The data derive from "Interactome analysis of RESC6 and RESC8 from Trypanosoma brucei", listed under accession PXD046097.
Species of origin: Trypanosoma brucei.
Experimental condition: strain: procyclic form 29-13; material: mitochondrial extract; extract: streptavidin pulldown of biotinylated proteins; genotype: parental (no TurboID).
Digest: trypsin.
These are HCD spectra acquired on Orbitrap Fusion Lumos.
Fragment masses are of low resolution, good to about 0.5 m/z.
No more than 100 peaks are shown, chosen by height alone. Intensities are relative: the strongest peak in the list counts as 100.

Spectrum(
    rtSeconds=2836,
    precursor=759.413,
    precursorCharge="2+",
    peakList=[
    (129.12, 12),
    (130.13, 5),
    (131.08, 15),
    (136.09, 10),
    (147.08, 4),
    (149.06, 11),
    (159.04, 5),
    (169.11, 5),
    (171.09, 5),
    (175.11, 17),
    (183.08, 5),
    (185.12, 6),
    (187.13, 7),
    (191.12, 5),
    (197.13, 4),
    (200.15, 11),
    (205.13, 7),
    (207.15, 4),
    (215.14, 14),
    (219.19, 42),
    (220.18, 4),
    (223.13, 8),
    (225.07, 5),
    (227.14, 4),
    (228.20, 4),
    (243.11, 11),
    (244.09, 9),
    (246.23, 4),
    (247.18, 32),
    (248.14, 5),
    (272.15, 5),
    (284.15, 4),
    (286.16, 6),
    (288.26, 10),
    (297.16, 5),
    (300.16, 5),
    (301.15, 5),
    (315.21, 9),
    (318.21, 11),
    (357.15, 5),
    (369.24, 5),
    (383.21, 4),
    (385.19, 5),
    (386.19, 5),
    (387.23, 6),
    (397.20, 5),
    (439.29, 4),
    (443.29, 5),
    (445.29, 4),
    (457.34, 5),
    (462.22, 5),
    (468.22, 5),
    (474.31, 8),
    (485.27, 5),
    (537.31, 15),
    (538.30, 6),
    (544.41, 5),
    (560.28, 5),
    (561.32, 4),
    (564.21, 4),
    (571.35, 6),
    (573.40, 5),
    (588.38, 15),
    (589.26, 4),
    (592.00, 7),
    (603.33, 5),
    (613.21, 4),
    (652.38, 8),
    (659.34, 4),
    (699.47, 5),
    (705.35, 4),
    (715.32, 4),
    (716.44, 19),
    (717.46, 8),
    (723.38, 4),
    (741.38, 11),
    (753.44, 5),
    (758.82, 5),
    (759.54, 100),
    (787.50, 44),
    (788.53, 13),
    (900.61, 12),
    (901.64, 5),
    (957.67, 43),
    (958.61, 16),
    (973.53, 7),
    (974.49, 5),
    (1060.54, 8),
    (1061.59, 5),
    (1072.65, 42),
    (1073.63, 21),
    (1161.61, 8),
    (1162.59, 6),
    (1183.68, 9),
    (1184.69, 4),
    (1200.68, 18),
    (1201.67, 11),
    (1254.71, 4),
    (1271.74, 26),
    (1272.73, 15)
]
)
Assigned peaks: 175.11 is y1+, 219.19 is a2+, 247.18 is b2+, 288.26 is y2+, 300.16 is b3-H2O+, 318.21 is b3+, 387.23 is y3+, 457.34 is y4-NH3+, 474.31 is y4+, 561.32 is b5+, 571.35 is y5-NH3+, 588.38 is y5+, 589.26 is y5+ M+1, 699.47 is y6-NH3+, 716.44 is y6+, 717.46 is y6+ M+1, 787.50 is y7+, 788.53 is y7+ M+1, 900.61 is y8+, 901.64 is y8+ M+1, 957.67 is y9+, 958.61 is y9+ M+1, 1072.65 is y10+, 1073.63 is y10+ M+1, 1183.68 is y11-NH3+, 1184.69 is y11-NH3+ M+1, 1200.68 is y11+, 1201.67 is y11+ M+1, 1254.71 is y12-NH3+, 1271.74 is y12+, 1272.73 is y12+ M+1
Proposed peptide: VFAQDGLAQNSVLR
Conf.: 0.99
Modified residues: none
Protein's organism: Trypanosoma brucei